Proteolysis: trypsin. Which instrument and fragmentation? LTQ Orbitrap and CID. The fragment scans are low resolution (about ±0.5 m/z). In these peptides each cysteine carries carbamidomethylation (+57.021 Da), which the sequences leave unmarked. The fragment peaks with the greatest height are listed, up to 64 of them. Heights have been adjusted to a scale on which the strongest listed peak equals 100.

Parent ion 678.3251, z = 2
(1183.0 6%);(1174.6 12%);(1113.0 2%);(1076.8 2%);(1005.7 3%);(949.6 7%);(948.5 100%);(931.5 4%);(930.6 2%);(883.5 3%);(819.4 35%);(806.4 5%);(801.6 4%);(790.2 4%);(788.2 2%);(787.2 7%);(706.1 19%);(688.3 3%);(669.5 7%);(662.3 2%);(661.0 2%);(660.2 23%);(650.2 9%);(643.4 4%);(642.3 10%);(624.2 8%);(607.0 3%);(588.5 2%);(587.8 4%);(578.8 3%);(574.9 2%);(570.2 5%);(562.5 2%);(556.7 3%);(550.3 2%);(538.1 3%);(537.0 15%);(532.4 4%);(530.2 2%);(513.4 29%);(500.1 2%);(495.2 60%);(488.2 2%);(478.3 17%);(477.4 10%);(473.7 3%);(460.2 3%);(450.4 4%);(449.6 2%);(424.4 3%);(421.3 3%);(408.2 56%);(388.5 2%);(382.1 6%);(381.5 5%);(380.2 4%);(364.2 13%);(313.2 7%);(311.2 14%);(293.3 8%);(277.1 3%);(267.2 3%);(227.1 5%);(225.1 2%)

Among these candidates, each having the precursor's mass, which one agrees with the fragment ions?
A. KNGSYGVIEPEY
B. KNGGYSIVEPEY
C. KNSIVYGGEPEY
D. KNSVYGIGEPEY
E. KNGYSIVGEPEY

KNGSYGVIEPEY, labeled A. b and y ions matched: 12 for A, 8 for B, 8 for C, 8 for D and 10 for E.

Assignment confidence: high
Fragment annotation: 225.1 b2-H2O+; 293.3 y2-H2O+; 311.2 y2+; 408.2 y3+; 532.4 b5-H2O+; 537.0 y4+; 538.1 y4+ isotope; 550.3 b5+; 650.2 y5+; 669.5 p-H2O++; 688.3 b7-H2O+; 706.1 b7+; 801.6 b8-H2O+; 806.4 y7+; 819.4 b8+; 931.5 b9-NH3+; 948.5 b9+; 949.6 b9+ isotope; 1174.6 b11+